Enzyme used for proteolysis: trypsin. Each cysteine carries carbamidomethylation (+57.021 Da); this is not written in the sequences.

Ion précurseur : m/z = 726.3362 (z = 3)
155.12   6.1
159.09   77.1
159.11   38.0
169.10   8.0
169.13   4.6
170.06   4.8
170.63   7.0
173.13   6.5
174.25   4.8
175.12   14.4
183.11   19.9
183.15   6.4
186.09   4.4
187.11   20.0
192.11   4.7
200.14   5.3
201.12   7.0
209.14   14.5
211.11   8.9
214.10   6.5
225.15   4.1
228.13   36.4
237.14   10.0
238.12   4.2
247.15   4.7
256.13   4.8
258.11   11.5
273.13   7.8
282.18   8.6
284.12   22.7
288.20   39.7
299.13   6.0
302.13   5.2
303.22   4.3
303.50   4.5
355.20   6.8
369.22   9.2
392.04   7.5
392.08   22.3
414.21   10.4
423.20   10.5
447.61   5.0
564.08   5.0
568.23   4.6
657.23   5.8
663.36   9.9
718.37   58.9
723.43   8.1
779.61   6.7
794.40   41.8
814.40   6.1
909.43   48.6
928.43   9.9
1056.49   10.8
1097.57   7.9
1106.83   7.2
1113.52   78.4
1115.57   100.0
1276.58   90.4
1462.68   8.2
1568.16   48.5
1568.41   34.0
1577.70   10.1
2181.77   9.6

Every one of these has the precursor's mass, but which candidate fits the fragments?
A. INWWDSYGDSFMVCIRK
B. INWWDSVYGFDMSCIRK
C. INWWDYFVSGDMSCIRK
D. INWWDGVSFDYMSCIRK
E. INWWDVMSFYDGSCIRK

B

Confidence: high, 99%
Ion assignments: 159.09 is imm W, 200.14 is a2, 211.11 is b2-NH3, 228.13 is b2, 284.12 is int. DSV-H2O, 302.13 is int. DSV, 303.22 is y2, 414.21 is b3, 663.36 is y5, 794.40 is y6, 909.43 is y7, 1056.49 is y8, 1113.52 is y9, 1276.58 is y10, 1462.68 is y12, 1577.70 is y13